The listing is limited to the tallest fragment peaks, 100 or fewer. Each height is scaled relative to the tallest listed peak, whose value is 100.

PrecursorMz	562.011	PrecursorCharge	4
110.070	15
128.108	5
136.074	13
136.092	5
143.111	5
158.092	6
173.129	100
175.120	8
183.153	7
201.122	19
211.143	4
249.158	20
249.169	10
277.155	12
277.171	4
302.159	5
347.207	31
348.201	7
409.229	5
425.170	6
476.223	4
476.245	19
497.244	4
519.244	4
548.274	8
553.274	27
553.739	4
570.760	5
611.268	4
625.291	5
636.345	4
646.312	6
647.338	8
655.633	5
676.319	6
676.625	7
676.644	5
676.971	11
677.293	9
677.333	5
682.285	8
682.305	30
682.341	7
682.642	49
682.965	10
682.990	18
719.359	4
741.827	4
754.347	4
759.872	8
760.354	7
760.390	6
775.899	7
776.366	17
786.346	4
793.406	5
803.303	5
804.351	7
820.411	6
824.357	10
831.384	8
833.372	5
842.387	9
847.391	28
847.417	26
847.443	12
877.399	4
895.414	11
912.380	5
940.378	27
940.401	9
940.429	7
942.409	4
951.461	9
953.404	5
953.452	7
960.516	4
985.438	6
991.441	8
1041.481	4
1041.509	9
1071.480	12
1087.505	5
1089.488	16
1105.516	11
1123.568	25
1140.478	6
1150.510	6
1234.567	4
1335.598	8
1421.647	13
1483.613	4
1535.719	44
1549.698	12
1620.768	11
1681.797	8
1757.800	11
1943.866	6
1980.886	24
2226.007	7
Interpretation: SLTGEHAGSYHPLANM(ox)SEATR, 99%
Calculated mass: 2244.0229 Da; Matched intensity: 44%; Cleavages seen: 12 of 20; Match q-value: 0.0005; Neutral mass: 2244.015 Da; Order not shown by the fragments: S1-L2, G4-E5, G8-H11, P12-A14, M16-S17
Explained peaks:
175.120 y1 +R
347.207 y3 +AT
476.245 y4 +E
824.357 y7 +NM(ox)S
1105.516 y10 +PLA
553.274 y10++
1549.698 y14
1620.768 y15 +A
1757.800 y16 +H
1943.866 y18 +GE
682.305 y19+++ +T
201.122 b2 +SL
625.291 b6
570.760 b11++
1535.719 b15
985.438 b19++
158.092 y1-NH3
646.312 y6-CH4SO
760.354 y7-CH4SO
877.399 y8-H2O
991.441 y9-NH3
1087.505 y10-H2O
833.372 b16-NH3++
173.129 a2
348.201 internal-HPL
110.070 imm H
136.074 imm Y
682.642 y19+++ isotope

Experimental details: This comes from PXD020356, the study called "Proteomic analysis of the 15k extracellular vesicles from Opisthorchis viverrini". Origin (species): Opisthorchis viverrini. Recorded for this sample: material: extracellular vesicles pelleting at 15,000 g (microvesicles); extract: EV cargo (luminal) proteins. Digested with trypsin. Acquisition was done on TripleTOF 6600.